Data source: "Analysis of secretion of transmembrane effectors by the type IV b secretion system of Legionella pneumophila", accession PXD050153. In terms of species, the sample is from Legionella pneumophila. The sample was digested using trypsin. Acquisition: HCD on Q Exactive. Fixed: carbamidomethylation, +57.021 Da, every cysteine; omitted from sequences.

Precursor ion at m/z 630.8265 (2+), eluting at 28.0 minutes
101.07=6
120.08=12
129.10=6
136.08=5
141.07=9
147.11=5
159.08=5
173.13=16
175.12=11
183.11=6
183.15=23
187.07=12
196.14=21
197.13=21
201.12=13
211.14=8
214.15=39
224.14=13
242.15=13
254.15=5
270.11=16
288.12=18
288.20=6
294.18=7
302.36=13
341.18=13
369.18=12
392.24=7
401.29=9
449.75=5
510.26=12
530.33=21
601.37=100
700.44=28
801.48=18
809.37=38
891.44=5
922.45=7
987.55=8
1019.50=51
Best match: QLPIGAEEEFK
Confidence: 99%
Modifications: none
Formula: C57H89N13O19
Mass error: -1.0 ppm
Backbone bonds with an ion: 5 of 10
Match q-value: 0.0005
Species: Legionella pneumophila
Stretches of unproven order: Q1-L2, G5-E9
Annotated peaks:
101.07	a1
120.08	immonium F
129.10	y1-H2O
147.11	y1
214.15	a2
224.14	b2-H2O
242.15	b2
294.18	y2
510.26	y9^2+
809.37	y7
922.45	y8
1019.50	y9